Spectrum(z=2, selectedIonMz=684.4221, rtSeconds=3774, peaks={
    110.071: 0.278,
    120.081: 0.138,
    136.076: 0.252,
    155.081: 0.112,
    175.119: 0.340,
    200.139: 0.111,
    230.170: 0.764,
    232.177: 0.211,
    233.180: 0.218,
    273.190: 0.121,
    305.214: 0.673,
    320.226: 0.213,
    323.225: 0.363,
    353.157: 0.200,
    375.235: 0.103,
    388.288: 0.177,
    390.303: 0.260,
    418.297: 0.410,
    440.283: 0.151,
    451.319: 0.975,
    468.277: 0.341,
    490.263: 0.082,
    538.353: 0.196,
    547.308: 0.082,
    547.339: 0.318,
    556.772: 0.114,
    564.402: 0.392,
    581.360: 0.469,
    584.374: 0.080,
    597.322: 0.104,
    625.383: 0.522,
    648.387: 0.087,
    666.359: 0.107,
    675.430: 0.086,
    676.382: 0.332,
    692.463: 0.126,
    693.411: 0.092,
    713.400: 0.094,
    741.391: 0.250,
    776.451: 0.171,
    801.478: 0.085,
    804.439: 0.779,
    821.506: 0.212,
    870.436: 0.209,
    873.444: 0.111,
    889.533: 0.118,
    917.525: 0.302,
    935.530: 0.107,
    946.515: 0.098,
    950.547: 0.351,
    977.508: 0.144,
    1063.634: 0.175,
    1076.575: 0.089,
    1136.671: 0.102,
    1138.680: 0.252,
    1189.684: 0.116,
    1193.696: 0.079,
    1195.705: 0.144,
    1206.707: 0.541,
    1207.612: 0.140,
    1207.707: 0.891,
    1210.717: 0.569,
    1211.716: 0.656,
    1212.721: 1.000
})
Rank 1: (tmtpro)-LEEAGIK(tmtpro) (highly likely)
Chemical formula: C49[13C]14H108N10[15N]4O18; Explained intensity: 32%; Cleavages seen: 5 of 6; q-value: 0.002; Protein: Terminal nucleotidyltransferase 5C (TENT5C, Q5VWP2); Protein's organism: Homo sapiens
Annotated peaks: y1 (451.32) | b5 (804.44) | cleaved tag (305.21) | b1 (418.30) | y2 (564.40) | y6 (950.55) | b3 (676.38) | b2 (547.34) | b6 (917.53) | a1 (390.30) | y5 (821.51) | a5 (776.45) | y4 (692.46) | a6 (889.53) | a3 (648.39)

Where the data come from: Origin (species): Homo sapiens. Digested with trypsin. Setup: Orbitrap Exploris 480, HCD.